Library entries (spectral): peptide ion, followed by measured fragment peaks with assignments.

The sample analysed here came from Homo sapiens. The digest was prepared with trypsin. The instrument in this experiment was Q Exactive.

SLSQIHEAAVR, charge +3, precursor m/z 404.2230
84.045 87 imm. E-18
84.081 131
86.097 526 imm. L/I
87.056 107
88.039 49
101.071 89 imm. Q
102.055 57 imm. E
104.053 324
105.066 114
110.072 324 imm. H
120.081 511
129.102 165
136.076 235
143.118 35
147.113 33
158.093 59 y1-17
165.103 111
171.150 32
173.129 999 a2
175.119 184 y1
181.061 26
191.119 30
201.123 126 b2
204.135 90
206.100 96
216.098 378 internal SQ
227.104 25
239.116 28
246.125 23
247.108 94
251.123 213
251.149 42 internal IH
276.136 75
285.165 29
303.179 29
308.656 50
341.195 89
341.685 325 y6(2+)
345.226 26 y3
351.177 59
384.210 25
390.211 99
398.225 100 y7(2+)
416.262 244 y4
442.242 29
453.743 35 y8-17(2+)
457.255 63
459.210 105
459.703 94
498.250 35
501.244 32
505.774 267 y9(2+)
511.267 24
519.255 36
529.274 105
545.305 297 y5
563.333 61
597.323 26
616.307 55
644.296 135
682.363 373 y6
795.450 160 y7
807.364 180
1244.260 97
Est. probability: 0.99

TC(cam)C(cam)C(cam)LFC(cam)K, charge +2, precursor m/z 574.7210
84.045 210
84.081 323 imm. K-17
86.097 617 imm. L/I
101.071 162
102.056 135
110.072 263
119.082 999
120.081 792 imm. F
129.102 521 y1-18
130.086 238 y1-17
133.043 419 imm. C(cam)
136.076 168
143.117 79
145.097 169
147.076 109
147.113 429 y1
157.060 81
166.086 572
171.149 807
175.119 180
178.064 130
199.144 590
203.066 126
226.119 84
227.049 179
228.134 164
234.091 179 a2
235.107 83
262.085 425 b2
266.124 160
272.086 149
274.121 88
281.113 267
284.175 148
289.133 86 y2-18
307.143 624 y2
308.106 122
321.068 244
327.203 169
343.142 140
355.210 117
368.156 203
385.181 106
421.189 99 internal C(cam)LF
434.152 297 internal C(cam)C(cam)L
454.211 494 y3
476.272 172
496.214 359
524.196 149 y7(2+)
539.326 79
566.790 149
567.293 327 y4
581.218 118 internal C(cam)C(cam)LF
595.282 466
653.370 98
694.354 216
724.409 359
727.325 326 y5
757.395 123
763.352 90
880.502 230
881.488 83
887.354 673 y6
951.535 566
Est. probability: 0.99

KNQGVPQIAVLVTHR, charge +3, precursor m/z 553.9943
115.087 148
120.081 185
129.102 370
133.043 74
136.076 232
143.118 279
147.113 112
171.112 157
173.129 92
175.119 352 y1
178.054 78
185.165 135
199.180 610
201.124 95
209.141 82
210.025 185
215.140 102
226.119 307 b2-17
227.175 137
237.135 174
243.132 137
244.094 82
285.012 78
292.137 70
305.162 65
322.189 100
344.013 102
362.205 66
390.198 202
413.225 231 y3
423.238 182
433.249 121 b8(2+)
489.267 128
509.277 108
510.269 121 b5-17
512.295 368 y4
527.294 463 b5
583.266 425
625.379 552 y5
633.266 250
636.338 170
651.266 298
654.304 821
724.447 457 y6
735.378 93 b7-17
746.353 101
747.346 71
752.406 515 b7
764.361 644
783.344 999
795.486 481 y7
862.400 74
874.485 65
877.442 138
879.420 716
894.433 68
896.433 289
908.570 160 y8
936.525 115 b9
937.511 75
992.496 71
993.511 80
1036.607 66
1133.679 71 y10
Est. probability: 0.99

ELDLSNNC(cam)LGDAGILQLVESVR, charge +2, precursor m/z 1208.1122
168.066 88
175.119 249 y1
197.129 54
201.124 54 internal LS
204.087 148
210.025 63
215.139 49 a2
225.123 67 b2-18
247.110 56
247.144 85
274.187 57 y2
340.149 211 b3-18
358.161 203 b3
360.228 49
361.220 306 y3
366.139 86
371.023 51
425.238 67
453.234 55 b4-18
490.261 461 y4
522.285 50
540.268 96 b5-18
586.225 83
589.331 349 y5
702.415 379 y6
724.349 78
751.324 62
768.349 79 b7-18
769.334 84 b7-17
786.369 69 b7
813.469 57
825.467 55
830.474 368 y7
928.379 105 b8-18
929.367 101 b8-17
943.556 545 y8
947.419 49
953.550 55
1051.557 680
1056.652 116
1057.637 48
1113.664 539 y10
1115.691 68
1164.644 116
1184.701 514 y11
1190.590 48
1277.724 58
1299.729 250 y12
1338.708 48
1339.712 59 y13-17
1356.748 999 y13
1406.754 50
1456.696 154
1469.834 420 y14
1490.795 76
1535.795 54
1629.860 294 y15
1743.899 197 y16
1857.971 154
1858.950 150
1859.920 66
1927.926 54
1944.981 213 y18
1946.951 88
Est. probability: 0.99